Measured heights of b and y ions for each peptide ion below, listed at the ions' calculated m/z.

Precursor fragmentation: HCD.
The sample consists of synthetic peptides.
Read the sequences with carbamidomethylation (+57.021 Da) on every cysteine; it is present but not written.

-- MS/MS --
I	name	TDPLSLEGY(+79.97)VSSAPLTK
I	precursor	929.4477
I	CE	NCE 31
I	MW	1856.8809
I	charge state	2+
147.11   5 [y1] | 217.08   6 [b2] | 248.16   16 [y2] | 314.13   22 [b3] | 361.24   2 [y3] | 427.22   13 [b4]
458.30   100 [y4] | 514.25   16 [b5] | 529.33   16 [y5] | 616.37   14 [y6] | 627.33   11 [b6] | 703.40   25 [y7]
756.38   14 [b7] | 772.88   1 [y14²⁺] | 802.47   18 [y8] | 813.40   2 [b8] | 821.41   73 [y15²⁺] | 1045.50   13 [y9]
1056.43   4 [b9] | 1102.52   77 [y10] | 1231.56   27 [y11] | 1344.64   28 [y12] | 1431.68   39 [y13] | 1544.76   2 [y14]

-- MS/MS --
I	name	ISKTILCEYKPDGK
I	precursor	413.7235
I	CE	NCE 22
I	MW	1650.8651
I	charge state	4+
147.11   1 [y1] | 201.12   2 [b2] | 204.13   16 [y2] | 208.61   1 [y4²⁺] | 328.72   1 [b6²⁺] | 332.82   3 [y8³⁺]
354.19   4 [y6²⁺] | 370.51   3 [y9³⁺] | 416.21   7 [y4] | 418.71   2 [y7²⁺] | 430.27   2 [b4] | 483.59   2 [b12³⁺]
484.59   9 [y12³⁺] | 498.73   22 [y8²⁺] | 513.60   100 [y13³⁺] | 543.35   5 [b5] | 555.27   11 [y9²⁺] | 611.81   5 [y10²⁺]
656.43   1 [b6] | 662.33   29 [y11²⁺] | 707.37   3 [y6] | 836.41   2 [y7] | 996.45   1 [y8] | 1109.53   1 [y9]

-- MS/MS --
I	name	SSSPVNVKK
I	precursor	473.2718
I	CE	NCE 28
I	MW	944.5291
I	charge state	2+
147.11   22 [y1] | 175.07   24 [b2] | 262.10   2 [b3] | 275.21   8 [y2] | 342.72   47 [y6²⁺] | 374.28   3 [y3]
386.24   68 [y7²⁺] | 429.76   8 [y8²⁺] | 488.32   12 [y4] | 572.27   2 [b6] | 587.39   11 [y5] | 671.34   4 [b7]
684.44   100 [y6] | 771.47   43 [y7] | 858.50   4 [y8]

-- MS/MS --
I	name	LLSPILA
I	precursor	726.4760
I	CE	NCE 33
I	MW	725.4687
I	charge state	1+
203.14   31 [y2] | 227.18   61 [b2] | 314.21   20 [b3] | 316.22   6 [y3] | 411.26   65 [b4] | 413.28   100 [y4]
524.34   46 [b5] | 637.43   13 [b6]

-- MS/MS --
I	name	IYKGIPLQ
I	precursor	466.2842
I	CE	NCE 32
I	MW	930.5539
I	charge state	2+
147.08   100 [y1] | 260.16   21 [y2] | 357.21   55 [y3] | 462.27   29 [b4] | 575.36   23 [b5] | 655.41   17 [y6]
672.41   18 [b6] | 785.49   12 [b7] | 818.48   22 [y7]

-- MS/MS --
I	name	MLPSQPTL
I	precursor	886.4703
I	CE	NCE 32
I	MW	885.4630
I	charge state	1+
233.15   31 [y2] | 245.13   17 [b2] | 330.20   100 [y3] | 342.18   6 [b3] | 429.22   5 [b4] | 458.26   9 [y4]
557.28   9 [b5] | 642.35   72 [y6]

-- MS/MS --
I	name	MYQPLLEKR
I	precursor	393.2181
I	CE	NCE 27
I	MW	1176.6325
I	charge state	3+
175.12   14 [y1] | 273.17   4 [y4²⁺] | 295.11   5 [b2] | 303.21   26 [y2] | 329.72   4 [y5²⁺] | 378.24   59 [y6²⁺]
423.17   6 [b3] | 432.26   26 [y3] | 442.27   2 [y7²⁺] | 520.22   2 [b4] | 523.80   10 [y8²⁺] | 545.34   36 [y4]
658.42   16 [y5] | 755.48   100 [y6]

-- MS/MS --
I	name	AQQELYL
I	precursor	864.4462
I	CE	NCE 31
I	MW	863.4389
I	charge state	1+
200.10   71 [b2] | 295.17   16 [y2] | 328.16   60 [b3] | 457.20   100 [b4] | 570.29   37 [b5] | 733.35   8 [b6]

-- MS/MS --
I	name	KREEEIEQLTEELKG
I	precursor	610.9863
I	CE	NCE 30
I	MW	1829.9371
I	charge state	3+
204.13   63 [y2] | 285.20   5 [b2] | 317.22   29 [y3] | 336.67   16 [b5²⁺] | 338.68   5 [y6²⁺] | 393.21   26 [b6²⁺]
395.22   5 [y7²⁺] | 446.26   16 [y4] | 457.73   45 [b7²⁺] | 521.76   61 [b8²⁺] | 523.77   5 [y9²⁺] | 543.29   11 [b4]
575.30   26 [y5] | 578.30   26 [b9²⁺] | 628.83   5 [b10²⁺] | 672.33   55 [b5] | 676.35   100 [y6] | 693.35   16 [b11²⁺]
757.87   26 [b12²⁺] | 785.42   39 [b6] | 789.44   53 [y7] | 814.41   8 [b13²⁺] | 914.46   42 [b7] | 917.49   32 [y8]
1042.52   24 [b8] | 1046.54   18 [y9] | 1155.60   5 [b9]